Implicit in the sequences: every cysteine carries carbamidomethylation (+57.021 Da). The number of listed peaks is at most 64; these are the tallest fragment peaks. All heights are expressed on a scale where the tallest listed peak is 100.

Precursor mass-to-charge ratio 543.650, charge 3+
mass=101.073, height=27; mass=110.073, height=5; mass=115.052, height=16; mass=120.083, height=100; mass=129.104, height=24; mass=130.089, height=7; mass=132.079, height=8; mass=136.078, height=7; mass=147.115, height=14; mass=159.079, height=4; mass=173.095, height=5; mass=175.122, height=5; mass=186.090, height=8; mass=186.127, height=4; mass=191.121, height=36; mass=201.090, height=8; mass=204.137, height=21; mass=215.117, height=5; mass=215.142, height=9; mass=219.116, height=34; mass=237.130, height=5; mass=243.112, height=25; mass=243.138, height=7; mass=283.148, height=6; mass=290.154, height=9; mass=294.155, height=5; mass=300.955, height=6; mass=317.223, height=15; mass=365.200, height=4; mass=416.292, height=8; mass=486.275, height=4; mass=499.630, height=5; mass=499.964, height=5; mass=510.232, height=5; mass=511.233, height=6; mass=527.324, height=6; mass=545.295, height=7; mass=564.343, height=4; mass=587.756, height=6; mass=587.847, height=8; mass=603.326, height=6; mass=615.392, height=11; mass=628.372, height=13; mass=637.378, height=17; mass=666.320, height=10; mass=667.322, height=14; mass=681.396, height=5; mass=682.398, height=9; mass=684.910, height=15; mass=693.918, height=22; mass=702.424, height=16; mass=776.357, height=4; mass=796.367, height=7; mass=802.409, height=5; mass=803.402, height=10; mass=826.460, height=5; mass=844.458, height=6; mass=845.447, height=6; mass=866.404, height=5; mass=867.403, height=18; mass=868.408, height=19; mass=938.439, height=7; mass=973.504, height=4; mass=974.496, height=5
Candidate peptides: {"GGQLVRSAGTSAQVLGK": 0.99}
Mods: none
Formula: C68H121N23O23
Calculated mass: 1627.9006 Da
Explained intensity: 37%
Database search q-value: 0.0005
Observed mass: 1627.928 Da
Order not fixed by the main ion series: V5-G9, A12-Q13
Peak annotations: 101.07 Imm-Q, 243.11 b3, 129.10 y1-H2O, 693.92 y14 2+, 204.14 y2, 637.38 y13 2+, 115.05 b2, 702.42 y7, 684.91 y14-H2O 2+, 317.22 y3, 147.12 y1, 628.37 y13-H2O 2+, 615.39 y6, 416.29 y4, 130.09 y1-NH3, 527.32 y5-NH3, 826.46 b9, 215.12 a3, 186.13 y2-H2O
Probably mixed in: FAAEGVSEM(ox)K (2+), giving 219.12 b2, 290.15 b3, 294.16 y2, 510.23 y4, 666.32 y6, 866.40 y8

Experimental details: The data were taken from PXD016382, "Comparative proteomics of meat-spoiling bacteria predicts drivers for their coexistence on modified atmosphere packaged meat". Cleavage enzyme: trypsin. The peptide ions were fragmented by HCD; the mass spectrometer was Q Exactive HF-X.